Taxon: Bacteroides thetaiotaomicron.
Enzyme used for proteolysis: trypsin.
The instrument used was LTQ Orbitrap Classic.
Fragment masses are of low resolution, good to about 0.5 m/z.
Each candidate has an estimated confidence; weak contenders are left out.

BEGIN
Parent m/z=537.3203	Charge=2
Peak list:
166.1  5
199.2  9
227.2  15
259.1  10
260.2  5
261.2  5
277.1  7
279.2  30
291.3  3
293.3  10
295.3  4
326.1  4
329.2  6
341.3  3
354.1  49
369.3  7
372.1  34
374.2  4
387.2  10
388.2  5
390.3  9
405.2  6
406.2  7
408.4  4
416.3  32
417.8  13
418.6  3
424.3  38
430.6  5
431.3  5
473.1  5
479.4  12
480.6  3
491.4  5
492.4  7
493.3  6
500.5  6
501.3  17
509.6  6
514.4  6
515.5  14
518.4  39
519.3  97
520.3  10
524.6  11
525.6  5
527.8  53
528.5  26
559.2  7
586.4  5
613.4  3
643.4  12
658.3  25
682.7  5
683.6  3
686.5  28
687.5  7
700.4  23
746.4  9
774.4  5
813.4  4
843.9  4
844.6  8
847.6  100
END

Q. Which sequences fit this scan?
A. LIFGGAVPATK
Assignment confidence: 0.99

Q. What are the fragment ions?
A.
199.2,a2
227.2,b2
374.2,b3
416.3,y4
424.3,y9++
431.3,b4
515.5,y5
528.5,precursor-H2O++
586.4,y6
643.4,y7
658.3,b7
700.4,y8
847.6,y9

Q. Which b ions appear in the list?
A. b2, b3, b4 and b7.

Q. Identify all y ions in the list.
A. y4, y5, y6, y7, y8 and y9.

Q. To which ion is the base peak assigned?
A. Peak m/z 847.6 -> y9: the last 9 residues (FGGAVPATK), charge 1+.

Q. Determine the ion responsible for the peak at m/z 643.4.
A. It is y7 at m/z 643.4: the last 7 residues (GAVPATK), charge 1+.